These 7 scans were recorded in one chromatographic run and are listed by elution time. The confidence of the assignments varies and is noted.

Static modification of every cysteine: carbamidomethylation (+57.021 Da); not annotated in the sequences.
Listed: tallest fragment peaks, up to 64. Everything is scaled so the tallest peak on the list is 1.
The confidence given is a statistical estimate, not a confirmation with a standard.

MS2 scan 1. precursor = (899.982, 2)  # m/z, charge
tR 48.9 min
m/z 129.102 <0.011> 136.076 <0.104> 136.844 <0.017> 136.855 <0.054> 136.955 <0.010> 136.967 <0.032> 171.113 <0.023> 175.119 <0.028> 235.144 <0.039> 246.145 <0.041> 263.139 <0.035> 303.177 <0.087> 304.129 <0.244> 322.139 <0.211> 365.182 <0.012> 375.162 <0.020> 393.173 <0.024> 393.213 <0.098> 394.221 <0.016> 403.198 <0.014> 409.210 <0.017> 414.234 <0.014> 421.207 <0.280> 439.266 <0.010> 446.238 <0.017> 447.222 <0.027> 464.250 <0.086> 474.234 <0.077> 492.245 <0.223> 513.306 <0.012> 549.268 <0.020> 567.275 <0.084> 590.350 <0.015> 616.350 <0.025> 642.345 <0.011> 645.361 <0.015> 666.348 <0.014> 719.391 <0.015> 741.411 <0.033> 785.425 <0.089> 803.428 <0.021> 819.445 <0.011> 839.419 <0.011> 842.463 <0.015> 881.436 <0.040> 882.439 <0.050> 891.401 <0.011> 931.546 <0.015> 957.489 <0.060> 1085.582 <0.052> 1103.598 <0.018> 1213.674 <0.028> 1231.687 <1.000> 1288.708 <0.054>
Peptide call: unassigned

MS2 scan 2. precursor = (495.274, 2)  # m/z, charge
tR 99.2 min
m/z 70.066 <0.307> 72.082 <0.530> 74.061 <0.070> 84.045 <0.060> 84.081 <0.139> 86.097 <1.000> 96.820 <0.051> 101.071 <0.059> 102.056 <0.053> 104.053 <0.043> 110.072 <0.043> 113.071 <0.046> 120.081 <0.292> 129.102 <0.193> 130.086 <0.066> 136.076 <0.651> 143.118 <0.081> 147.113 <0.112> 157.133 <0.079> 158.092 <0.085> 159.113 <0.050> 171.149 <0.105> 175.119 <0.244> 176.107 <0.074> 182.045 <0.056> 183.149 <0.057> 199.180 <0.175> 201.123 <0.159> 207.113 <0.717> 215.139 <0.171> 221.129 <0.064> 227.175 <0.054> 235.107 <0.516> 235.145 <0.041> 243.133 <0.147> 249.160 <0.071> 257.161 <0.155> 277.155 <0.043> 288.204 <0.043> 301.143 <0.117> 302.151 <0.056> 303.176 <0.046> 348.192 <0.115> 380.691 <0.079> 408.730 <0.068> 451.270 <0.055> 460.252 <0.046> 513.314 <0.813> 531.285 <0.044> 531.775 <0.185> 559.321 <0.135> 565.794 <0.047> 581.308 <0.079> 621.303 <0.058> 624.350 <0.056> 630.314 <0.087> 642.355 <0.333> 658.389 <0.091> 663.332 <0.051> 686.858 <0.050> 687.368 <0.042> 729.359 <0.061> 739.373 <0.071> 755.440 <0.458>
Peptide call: AYLEPLQR
Match probability: 65%
Also possible: none
Ion assignments: 175.119 (y1+); 303.176 (y2+); 513.314 (y4+); 257.161 (y4++); 642.355 (y5+); 755.440 (y6+); 235.107 (b2+); 348.192 (b3+); 687.368 (b6+); 158.092 (y1-NH3+); 624.350 (y5-H2O+); 207.113 (a2+); 215.139 (internal LE-CO); 243.133 (internal LE); 249.160 (internal YL-CO); 277.155 (internal YL); 70.066 (immonium P); 84.045 (immonium E-H2O); 86.097 (immonium L/I); 101.071 (immonium Q); 102.056 (immonium E); 136.076 (immonium Y)

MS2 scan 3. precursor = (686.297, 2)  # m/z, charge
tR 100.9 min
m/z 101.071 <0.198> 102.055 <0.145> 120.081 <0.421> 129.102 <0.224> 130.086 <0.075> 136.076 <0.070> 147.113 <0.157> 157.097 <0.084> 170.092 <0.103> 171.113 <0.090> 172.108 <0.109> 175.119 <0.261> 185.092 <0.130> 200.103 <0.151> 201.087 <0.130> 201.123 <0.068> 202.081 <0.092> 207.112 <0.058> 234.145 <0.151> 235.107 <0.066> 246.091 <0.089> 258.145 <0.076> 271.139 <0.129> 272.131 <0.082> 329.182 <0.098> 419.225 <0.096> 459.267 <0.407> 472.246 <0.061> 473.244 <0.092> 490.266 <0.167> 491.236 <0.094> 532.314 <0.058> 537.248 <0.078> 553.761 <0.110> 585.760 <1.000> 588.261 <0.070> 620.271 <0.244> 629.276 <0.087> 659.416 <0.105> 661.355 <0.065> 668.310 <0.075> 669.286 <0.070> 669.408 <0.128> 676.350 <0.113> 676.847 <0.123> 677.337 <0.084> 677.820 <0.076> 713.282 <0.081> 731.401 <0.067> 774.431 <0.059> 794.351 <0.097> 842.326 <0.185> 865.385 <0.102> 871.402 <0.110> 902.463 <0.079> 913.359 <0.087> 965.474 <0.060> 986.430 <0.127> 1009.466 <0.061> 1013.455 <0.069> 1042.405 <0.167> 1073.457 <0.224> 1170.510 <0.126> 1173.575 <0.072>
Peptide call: unidentified

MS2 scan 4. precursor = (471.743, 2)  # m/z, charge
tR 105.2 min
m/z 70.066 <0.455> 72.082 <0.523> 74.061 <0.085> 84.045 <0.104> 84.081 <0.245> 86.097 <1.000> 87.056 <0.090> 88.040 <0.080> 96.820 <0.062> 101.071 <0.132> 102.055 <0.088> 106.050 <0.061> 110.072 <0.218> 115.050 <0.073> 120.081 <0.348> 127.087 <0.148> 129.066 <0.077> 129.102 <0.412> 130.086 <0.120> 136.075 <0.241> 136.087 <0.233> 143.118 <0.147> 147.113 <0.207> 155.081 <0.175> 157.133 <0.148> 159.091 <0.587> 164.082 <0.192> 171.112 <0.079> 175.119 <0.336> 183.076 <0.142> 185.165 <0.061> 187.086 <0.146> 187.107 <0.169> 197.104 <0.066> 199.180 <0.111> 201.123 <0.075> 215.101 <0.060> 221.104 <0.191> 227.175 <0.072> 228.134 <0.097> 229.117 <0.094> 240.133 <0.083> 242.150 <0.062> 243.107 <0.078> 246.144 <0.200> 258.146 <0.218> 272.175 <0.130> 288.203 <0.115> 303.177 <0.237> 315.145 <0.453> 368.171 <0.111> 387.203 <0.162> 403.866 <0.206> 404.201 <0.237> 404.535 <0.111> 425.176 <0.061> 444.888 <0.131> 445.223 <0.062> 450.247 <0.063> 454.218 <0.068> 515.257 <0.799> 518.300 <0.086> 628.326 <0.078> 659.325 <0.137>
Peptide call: AGWIPDGAR
Match probability: 40%
Also possible: none
Ion assignments: 175.119 (y1+); 303.177 (y3+); 515.257 (y5+); 129.066 (b2+); 315.145 (b3+); 101.071 (a2+); 70.066 (immonium P); 86.097 (immonium L/I); 88.040 (immonium D); 159.091 (immonium W)

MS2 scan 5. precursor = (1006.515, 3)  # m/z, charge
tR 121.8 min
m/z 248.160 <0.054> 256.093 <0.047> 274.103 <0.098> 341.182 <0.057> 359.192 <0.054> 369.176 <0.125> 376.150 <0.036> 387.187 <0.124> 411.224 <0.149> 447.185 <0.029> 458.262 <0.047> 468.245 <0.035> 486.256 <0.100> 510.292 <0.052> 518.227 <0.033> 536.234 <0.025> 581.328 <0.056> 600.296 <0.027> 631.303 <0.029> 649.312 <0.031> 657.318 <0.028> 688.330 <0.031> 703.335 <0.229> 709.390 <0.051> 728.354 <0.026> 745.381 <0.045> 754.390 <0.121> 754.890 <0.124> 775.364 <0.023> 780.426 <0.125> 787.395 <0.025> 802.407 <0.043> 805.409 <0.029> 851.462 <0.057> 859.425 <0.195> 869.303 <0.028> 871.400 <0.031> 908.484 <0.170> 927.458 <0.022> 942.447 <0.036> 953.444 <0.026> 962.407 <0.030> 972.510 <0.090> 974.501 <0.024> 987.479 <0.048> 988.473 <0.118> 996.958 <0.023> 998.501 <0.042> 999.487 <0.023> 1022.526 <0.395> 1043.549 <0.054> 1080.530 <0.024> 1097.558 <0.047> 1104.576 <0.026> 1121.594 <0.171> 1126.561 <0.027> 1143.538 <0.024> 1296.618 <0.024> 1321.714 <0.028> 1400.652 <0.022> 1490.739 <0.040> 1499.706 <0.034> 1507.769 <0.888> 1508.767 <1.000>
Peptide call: no peptide assigned

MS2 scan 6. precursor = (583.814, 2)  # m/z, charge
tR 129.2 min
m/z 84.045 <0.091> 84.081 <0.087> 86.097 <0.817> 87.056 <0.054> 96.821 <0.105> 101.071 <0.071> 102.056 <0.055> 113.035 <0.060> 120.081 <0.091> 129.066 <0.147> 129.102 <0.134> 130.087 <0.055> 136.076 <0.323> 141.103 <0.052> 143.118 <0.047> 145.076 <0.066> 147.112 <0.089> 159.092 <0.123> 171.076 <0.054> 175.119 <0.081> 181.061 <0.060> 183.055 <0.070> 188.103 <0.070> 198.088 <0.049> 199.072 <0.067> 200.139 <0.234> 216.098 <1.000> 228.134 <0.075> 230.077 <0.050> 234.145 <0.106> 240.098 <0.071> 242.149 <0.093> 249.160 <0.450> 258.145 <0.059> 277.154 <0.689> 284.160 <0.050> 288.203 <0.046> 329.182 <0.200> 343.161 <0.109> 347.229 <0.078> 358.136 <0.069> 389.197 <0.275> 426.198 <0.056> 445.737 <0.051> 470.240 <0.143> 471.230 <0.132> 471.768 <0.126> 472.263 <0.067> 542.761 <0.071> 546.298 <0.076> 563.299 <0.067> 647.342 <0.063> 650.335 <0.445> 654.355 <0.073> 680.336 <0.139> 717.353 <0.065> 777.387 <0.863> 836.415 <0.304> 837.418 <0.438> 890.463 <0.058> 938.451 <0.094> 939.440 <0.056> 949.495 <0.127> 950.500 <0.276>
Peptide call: YLIPGGSGGAFK
Match probability: 65%
Also possible: none
Ion assignments: 147.112 (y1+); 680.336 (y8+); 777.387 (y9+); 389.197 (y9++); 890.463 (y10+); 445.737 (y10++); 277.154 (b2+); 129.102 (y1-H2O+); 130.087 (y1-NH3+); 249.160 (a2+); 84.081 (immonium K-NH3); 86.097 (immonium L/I); 120.081 (immonium F); 136.076 (immonium Y)
Further peaks fit a co-eluting peptide: TNLWSSELSK [z=2] - 216.098 (b2+); 234.145 (y2+); 329.182 (b3+); 347.229 (y3+); 563.299 (y5+); 650.335 (y6+); 836.415 (y7+); 949.495 (y8+)

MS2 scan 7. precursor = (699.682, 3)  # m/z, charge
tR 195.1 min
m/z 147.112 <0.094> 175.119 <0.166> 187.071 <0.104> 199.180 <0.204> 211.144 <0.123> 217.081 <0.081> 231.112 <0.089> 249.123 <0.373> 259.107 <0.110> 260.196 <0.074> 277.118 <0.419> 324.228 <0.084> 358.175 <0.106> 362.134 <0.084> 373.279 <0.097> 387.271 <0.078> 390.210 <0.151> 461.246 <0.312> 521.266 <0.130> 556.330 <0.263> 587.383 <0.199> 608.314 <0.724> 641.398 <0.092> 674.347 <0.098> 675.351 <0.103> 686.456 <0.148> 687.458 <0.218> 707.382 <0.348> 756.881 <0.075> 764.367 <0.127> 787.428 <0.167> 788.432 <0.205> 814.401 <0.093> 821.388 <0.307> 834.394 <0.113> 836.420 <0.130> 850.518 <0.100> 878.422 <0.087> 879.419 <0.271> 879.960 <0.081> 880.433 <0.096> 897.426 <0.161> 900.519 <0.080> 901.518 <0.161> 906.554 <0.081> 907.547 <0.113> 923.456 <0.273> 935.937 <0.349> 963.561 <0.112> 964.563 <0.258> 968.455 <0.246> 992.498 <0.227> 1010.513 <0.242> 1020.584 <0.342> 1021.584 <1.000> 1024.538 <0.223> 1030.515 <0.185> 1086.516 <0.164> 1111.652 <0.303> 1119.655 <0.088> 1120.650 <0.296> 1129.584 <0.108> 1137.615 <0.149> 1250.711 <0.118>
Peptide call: not identified

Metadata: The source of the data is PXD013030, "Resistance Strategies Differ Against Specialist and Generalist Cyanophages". Sample conditions: organism: Synechococcus; treatment: uninfected. Protease: trypsin. Recorded with HCD fragmentation (instrument: Q Exactive).